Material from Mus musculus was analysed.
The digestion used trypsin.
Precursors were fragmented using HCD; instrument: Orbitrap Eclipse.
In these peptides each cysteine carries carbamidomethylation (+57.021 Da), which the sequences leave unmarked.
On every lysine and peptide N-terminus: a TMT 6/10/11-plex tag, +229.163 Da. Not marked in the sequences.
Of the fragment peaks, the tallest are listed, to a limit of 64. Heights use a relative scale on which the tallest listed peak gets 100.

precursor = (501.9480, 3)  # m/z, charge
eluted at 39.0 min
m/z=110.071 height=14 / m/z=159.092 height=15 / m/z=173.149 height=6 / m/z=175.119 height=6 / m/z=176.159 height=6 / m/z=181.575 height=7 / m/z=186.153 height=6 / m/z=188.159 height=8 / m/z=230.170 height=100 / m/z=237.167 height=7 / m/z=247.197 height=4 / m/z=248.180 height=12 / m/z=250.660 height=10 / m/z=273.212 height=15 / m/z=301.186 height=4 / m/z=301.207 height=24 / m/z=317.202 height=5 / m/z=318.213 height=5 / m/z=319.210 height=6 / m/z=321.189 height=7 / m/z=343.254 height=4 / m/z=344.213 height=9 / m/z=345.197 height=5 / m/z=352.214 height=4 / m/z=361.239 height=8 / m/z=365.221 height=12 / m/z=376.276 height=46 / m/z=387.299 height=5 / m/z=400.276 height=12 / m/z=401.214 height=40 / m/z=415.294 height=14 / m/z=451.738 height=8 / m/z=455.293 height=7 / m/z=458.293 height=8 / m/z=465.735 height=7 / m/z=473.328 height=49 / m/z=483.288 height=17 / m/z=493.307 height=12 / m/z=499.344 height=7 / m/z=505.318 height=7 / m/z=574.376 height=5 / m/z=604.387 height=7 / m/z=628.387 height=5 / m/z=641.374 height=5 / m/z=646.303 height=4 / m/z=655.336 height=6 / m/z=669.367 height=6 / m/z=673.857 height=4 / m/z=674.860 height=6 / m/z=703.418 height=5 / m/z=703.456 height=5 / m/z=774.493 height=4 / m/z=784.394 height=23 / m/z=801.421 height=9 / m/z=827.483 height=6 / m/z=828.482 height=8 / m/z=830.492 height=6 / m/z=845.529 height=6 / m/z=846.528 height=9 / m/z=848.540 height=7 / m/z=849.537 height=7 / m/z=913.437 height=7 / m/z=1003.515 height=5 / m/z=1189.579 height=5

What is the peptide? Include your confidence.
NRWDETPK
Confidence: 0.99
Alternative assignments: none

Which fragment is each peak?
230.170 → whole tag
473.328 → y2
376.276 → y1
401.214 → b4²⁺
784.394 → b4-NH3
483.288 → b2-NH3
159.092 → imm W
250.660 → b2²⁺
344.213 → b1
801.421 → b4
237.167 → y2²⁺
913.437 → b5-NH3
465.735 → b5²⁺
669.367 → b3-NH3
574.376 → y3
703.418 → y4
352.214 → y4²⁺

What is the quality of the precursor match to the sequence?
The theoretical value, m/z 501.9489, yields a relative error of -1.7 ppm.

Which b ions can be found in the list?
b1, b2, b4 and b5.